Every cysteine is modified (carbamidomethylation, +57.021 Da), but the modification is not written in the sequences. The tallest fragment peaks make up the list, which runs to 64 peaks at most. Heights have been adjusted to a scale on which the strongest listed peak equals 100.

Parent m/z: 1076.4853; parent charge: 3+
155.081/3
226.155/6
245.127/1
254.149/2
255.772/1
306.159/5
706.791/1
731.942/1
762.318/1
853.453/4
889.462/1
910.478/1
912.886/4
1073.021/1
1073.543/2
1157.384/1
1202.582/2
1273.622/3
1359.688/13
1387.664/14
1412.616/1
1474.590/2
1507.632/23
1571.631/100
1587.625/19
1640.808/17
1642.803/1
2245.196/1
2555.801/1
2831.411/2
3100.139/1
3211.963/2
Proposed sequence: FPPLGGGGGIGYEANPGVPPATM(+15.99)SGSM(+15.99)MGSDMR
ID confidence: unlikely
Alternatives: FPPLGGGGGIGYEANPGVPPATM(+15.99)SGSMM(+15.99)GSDMR (unlikely); FPPLGGGGGIGYEANPGVPPATMSGSM(+15.99)M(+15.99)GSDMR (unlikely)
The fragments leave the site open.
Protein's organism: Mus musculus
What each peak is for the leading candidate:
155.081/3 n/a
226.155/6 n/a
245.127/1 b2
254.149/2 int. PGV
255.772/1 n/a
306.159/5 y2
706.791/1 n/a
731.942/1 n/a
762.318/1 n/a
853.453/4 b10
889.462/1 n/a
910.478/1 b11
912.886/4 n/a
1073.021/1 n/a
1073.543/2 b12
1157.384/1 n/a
1202.582/2 b13
1273.622/3 b14
1359.688/13 n/a
1387.664/14 b15
1412.616/1 n/a
1474.590/2 n/a
1507.632/23 n/a
1571.631/100 n/a
1587.625/19 y15
1640.808/17 b18
1642.803/1 n/a
2245.196/1 n/a
2555.801/1 n/a
2831.411/2 n/a
3100.139/1 n/a
3211.963/2 n/a

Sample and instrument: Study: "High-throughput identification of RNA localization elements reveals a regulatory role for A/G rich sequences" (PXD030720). The sample was taken from Mus musculus. Recorded for this sample: material: RNA pull-down eluate from differentiated neuronal cell lysate; extract: desthiobiotinylated RNA affinity purification. Proteolysis was carried out with trypsin. The instrument in this experiment was Q Exactive HF. Multiply charged fragments may be listed at their singly charged m/z, since the data were charge-deconvoluted.